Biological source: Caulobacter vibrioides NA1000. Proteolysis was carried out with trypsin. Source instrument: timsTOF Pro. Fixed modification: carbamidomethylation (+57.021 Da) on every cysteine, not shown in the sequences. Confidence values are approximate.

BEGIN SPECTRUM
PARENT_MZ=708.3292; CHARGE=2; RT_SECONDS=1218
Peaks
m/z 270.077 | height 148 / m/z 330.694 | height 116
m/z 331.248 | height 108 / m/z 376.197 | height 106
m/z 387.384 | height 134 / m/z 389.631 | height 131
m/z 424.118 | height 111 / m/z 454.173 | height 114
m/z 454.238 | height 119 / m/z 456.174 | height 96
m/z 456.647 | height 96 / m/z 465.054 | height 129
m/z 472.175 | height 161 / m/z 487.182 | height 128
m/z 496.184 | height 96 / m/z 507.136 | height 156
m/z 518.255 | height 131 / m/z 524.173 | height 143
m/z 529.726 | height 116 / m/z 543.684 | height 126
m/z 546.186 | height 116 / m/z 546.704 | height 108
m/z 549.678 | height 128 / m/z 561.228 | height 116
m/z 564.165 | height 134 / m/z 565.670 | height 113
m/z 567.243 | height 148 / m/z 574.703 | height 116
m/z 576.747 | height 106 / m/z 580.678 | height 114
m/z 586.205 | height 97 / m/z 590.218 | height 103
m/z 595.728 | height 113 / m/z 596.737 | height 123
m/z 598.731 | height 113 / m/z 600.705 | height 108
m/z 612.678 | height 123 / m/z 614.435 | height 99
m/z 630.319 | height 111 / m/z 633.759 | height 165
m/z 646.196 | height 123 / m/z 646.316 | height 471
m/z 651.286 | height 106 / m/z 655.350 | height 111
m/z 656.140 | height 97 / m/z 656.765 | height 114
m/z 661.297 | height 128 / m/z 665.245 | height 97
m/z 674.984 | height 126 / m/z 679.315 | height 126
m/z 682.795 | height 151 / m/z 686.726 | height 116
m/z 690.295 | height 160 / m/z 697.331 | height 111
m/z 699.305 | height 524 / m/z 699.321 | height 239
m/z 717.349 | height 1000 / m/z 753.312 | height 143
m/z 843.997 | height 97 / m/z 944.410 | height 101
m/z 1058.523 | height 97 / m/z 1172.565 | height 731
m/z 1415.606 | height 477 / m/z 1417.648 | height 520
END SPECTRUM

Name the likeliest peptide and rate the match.
1. DQNNNLAQDDLR 99%

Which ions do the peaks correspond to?
- 454.173: b4-H2O
- 472.175: b4
- 518.255: y4
- 646.316: y5
- 699.305: b6
- 699.321: prec-H2O++
- 717.349: y6
- 753.312: b7-NH3
- 1058.523: y9
- 1172.565: y10